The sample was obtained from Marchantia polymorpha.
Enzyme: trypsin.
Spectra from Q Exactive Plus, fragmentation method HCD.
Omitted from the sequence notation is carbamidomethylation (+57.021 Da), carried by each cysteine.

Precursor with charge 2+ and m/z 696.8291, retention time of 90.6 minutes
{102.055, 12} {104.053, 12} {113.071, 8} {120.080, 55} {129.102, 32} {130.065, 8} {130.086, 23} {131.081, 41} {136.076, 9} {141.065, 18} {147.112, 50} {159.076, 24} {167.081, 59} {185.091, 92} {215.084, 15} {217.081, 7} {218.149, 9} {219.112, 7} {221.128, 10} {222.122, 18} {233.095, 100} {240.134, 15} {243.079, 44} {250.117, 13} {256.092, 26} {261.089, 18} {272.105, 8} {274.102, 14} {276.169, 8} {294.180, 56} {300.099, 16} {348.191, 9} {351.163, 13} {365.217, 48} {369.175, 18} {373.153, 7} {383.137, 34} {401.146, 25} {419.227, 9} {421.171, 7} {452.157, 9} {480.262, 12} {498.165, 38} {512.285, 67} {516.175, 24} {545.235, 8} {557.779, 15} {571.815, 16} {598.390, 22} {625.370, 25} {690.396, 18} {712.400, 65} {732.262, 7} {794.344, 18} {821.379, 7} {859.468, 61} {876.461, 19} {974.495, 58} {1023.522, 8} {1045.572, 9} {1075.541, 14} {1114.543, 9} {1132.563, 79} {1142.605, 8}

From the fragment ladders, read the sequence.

Neutral precursor mass: 1391.644 Da, from m/z 696.8291 at charge 2+.

The y series goes from the C-terminus, and its starting value is water plus a proton (19.018):
y1 147.112: +128.094 = K
y2 294.180: +147.068 = F
y3 365.217: +71.037 = A
y4 512.285: +147.068 = F
y5 625.370: +113.085 = L/I
y6 712.400: +87.030 = S
y7 859.468: +147.068 = F
y8 974.495: +115.027 = D
y9 1075.541: +101.046 = T
y10 1132.563: +57.022 = G
From: last y ion; to: whole peptide (MH+); difference: 260.09 = possibly E + M (order not shown)

The steps fix <gap 260.09>GTDFSLFAFK, where a mass stands for residues that they leave open. I and L are not distinguished.

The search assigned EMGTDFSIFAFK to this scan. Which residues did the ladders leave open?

260.09 = EM (calculated 260.083)
Calculated mass 1391.643 Da; observed 1391.644 Da.

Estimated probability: 99%
Fragment annotation:
* 233.095 = a2
* 1132.563 = y10
* 512.285 = y4
* 712.400 = y6
* 859.468 = y7
* 974.495 = y8
* 294.180 = y2
* 120.080 = immonium F
* 147.112 = y1
* 365.217 = y3
* 243.079 = b2-H2O
* 131.081 = internal GT-CO
* 129.102 = y1-H2O
* 256.092 = internal GTD-H2O
* 401.146 = b4-H2O
* 625.370 = y5
* 159.076 = internal GT
* 516.175 = b5-H2O
* 130.086 = y1-NH3
* 141.065 = internal GT-H2O
* 261.089 = b2
* 300.099 = b3-H2O
* 557.779 = y10-H2O++
* 274.102 = internal GTD
* 1075.541 = y9
* 102.055 = a1
* 104.053 = immonium M
* 1114.543 = y10-H2O
* 419.227 = internal SIFA
* 348.191 = y3-NH3
* 276.169 = y2-H2O
* 219.112 = internal FA
* 217.081 = internal TD
* 421.171 = internal GTDF